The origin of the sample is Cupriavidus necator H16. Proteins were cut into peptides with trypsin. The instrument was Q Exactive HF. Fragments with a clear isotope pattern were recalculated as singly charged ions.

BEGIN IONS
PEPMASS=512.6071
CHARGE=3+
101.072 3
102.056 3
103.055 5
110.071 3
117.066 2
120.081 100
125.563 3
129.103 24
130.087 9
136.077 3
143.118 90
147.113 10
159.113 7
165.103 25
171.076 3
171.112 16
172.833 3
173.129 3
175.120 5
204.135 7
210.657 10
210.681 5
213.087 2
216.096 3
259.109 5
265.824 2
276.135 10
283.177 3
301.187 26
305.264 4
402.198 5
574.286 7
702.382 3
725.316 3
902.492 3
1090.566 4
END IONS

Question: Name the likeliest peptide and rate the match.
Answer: AVFQSTSIKN(deam)GTPGK (fairly high)

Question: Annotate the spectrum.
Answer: [(101.072, "Imm-Q"), (120.081, "Imm-F"), (129.103, "y1-18"), (130.087, "y1-17"), (143.118, "a2"), (147.113, "y1"), (171.112, "b2"), (204.135, "y2"), (216.096, "int QS"), (276.135, "int FQ"), (283.177, "y3-18"), (301.187, "y3"), (402.198, "int KN(deam)GT"), (574.286, "y6"), (702.382, "y7"), (902.492, "y9"), (1090.566, "y11")]

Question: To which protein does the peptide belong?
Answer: Polyisoprenoid-binding protein (H16_A3122, Q0K724), residues 105 to 119.